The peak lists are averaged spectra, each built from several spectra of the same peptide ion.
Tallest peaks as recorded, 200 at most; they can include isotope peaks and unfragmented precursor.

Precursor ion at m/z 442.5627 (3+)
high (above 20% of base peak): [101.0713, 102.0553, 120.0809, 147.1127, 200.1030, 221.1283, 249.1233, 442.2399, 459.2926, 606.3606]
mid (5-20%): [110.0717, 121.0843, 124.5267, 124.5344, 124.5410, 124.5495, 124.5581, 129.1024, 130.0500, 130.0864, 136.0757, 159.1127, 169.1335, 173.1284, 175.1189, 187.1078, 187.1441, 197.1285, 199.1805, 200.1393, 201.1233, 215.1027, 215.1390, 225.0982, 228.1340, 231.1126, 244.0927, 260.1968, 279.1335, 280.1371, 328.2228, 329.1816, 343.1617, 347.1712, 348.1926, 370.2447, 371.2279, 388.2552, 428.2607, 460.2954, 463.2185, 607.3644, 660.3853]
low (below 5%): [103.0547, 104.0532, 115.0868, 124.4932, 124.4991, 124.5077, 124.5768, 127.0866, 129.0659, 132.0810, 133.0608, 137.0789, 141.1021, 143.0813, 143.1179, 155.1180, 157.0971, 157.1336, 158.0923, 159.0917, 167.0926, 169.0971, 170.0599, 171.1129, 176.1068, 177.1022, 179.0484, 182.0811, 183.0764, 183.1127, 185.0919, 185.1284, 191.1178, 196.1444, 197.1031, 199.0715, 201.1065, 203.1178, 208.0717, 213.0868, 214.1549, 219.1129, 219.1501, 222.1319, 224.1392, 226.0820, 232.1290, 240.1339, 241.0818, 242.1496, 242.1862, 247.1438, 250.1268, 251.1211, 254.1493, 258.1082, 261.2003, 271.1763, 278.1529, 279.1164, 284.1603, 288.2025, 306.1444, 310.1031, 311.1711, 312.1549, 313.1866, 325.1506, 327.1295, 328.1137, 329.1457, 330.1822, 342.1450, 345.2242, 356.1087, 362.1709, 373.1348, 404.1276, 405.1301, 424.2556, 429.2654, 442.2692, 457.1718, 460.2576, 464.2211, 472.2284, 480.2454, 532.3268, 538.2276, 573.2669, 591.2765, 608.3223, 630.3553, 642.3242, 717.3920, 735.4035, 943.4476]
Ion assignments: 120.0809 -> imm(F); 221.1283 -> a2; 249.1233 -> b2; 459.2926 -> y4; 102.0553 -> imm(E); 147.1127 -> y1; 606.3606 -> y5; 101.0713 -> imm(Q); 260.1968 -> y2; 129.1024 -> y1-H2O; 347.1712 -> internal FAQ; 130.0864 -> y1-NH3; 371.2279 -> y3-NH3; 348.1926 -> b3; 343.1617 -> internal VDQ; 121.0843 -> imm(F) isotope; 388.2552 -> y3; 463.2185 -> b4; 370.2447 -> y3-H2O; 460.2954 -> y4 isotope; 231.1126 -> b2-H2O; 607.3644 -> y5 isotope; 222.1319 -> a2 isotope; 250.1268 -> b2 isotope; 735.4035 -> y6; 313.1866 -> internal AQI; 717.3920 -> y6-H2O; 573.2669 -> b5-H2O; 242.1862 -> y2-H2O; 362.1709 -> internal FVD; 591.2765 -> b5; 373.1348 -> internal DQE; 460.2576 -> internal FAQI; 464.2211 -> b4 isotope; 261.2003 -> y2 isotope
Proposed peptides:
  TFVDQEFAQIK: 99%
Chemical formula: C61H92N14O19
Calculated mass: 1324.6663 Da
Explained intensity: 48%
Bond coverage: 9 of 10
Taxon: Escherichia coli
Order taken from the database: T1-F2

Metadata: The analysed material came from Escherichia coli. Fragmented using HCD.